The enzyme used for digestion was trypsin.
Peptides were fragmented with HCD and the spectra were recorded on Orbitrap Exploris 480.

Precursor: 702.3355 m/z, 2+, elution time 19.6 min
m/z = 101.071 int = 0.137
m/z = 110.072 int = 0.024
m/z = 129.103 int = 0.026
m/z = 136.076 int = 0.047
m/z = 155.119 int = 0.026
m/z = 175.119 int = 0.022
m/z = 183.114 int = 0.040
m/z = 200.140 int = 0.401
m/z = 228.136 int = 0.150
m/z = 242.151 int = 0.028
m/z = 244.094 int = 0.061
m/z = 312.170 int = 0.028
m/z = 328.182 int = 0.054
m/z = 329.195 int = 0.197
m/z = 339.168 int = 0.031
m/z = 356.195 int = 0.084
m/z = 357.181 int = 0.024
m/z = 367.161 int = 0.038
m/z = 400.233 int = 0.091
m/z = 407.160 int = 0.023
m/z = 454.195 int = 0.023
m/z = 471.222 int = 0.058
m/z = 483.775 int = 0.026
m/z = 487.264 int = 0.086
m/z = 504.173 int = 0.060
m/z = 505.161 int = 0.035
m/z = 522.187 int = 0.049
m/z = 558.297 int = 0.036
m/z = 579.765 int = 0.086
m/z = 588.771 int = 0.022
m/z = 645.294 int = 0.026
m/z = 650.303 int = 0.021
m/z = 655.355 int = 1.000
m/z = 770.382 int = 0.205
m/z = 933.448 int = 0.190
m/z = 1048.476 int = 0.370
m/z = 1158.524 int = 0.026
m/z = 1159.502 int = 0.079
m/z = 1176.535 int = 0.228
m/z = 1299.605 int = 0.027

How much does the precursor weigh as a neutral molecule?
It comes to 1402.656 Da, via (m/z − 1.00728) × 2.

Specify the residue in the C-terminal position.
Arginine, symbol R.

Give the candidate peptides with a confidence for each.
NLQDYDPASAPGR [confident, 99%]

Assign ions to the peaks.
* 101.071 = immonium Q
* 136.076 = immonium Y
* 175.119 = y1
* 200.140 = a2
* 228.136 = b2
* 242.151 = internal-LQ
* 244.094 = internal-QD
* 312.170 = y3-NH3
* 328.182 = y7 2+
* 329.195 = y3
* 339.168 = b3-NH3
* 356.195 = b3
* 357.181 = internal-LQD
* 400.233 = y4
* 407.160 = internal-QDY
* 454.195 = b4-NH3
* 471.222 = b4
* 487.264 = y5
* 522.187 = internal-QDYD
* 558.297 = y6
* 579.765 = y11-H2O 2+
* 588.771 = y11 2+
* 655.355 = y7
* 770.382 = y8
* 933.448 = y9
* 1048.476 = y10
* 1158.524 = y11-H2O
* 1159.502 = y11-NH3
* 1176.535 = y11

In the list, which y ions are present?
y1, y3, y4, y5, y6, y7, y8, y9, y10 and y11.

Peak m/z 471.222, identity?
The ion at m/z 471.222 is b4, corresponding to the first 4 residues (NLQD), charge 1+.

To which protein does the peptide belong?
Valine--tRNA ligase (valS, A0A1M6FKP0, Desulfofundulus thermosubterraneus), residues 589 to 601.